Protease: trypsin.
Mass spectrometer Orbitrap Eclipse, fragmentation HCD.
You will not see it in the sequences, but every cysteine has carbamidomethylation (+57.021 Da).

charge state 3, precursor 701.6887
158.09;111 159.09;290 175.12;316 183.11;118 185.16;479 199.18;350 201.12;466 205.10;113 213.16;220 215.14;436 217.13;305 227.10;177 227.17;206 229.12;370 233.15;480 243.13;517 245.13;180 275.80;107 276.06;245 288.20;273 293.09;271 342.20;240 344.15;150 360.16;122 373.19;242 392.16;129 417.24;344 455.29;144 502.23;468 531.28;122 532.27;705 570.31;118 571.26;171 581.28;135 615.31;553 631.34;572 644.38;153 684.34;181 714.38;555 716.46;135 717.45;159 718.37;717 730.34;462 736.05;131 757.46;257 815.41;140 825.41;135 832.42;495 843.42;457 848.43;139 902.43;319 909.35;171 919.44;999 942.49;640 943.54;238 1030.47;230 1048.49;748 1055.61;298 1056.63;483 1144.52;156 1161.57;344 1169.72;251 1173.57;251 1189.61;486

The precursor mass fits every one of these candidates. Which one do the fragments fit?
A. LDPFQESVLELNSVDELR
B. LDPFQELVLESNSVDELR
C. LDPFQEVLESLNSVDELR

Choose B, LDPFQELVLESNSVDELR. Tally of matched b and y ions: 9 for A, 14 for B and 11 for C.

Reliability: 99%
Fragment annotation:
y1-17	158.09
y1	175.12
int(LV-28)	185.16
a2	201.12
int(LV)	213.16
int(EL-28)	215.14
int(PF-28)	217.13
b2	229.12
int(EL)	243.13
int(PF)	245.13
y2	288.20
int(ELV)	342.20
int(PFQ)	373.19
y3	417.24
int(ELVL)	455.29
int(PFQE)	502.23
y4	532.27
int(PFQEL)	615.31
y5	631.34
int(PFQELV)	714.38
y6	718.37
b6	730.34
b7-18	825.41
y7	832.42
b7	843.42
y8-17	902.43
y8	919.44
b8	942.49
y9-18	1030.47
y9	1048.49
y10	1161.57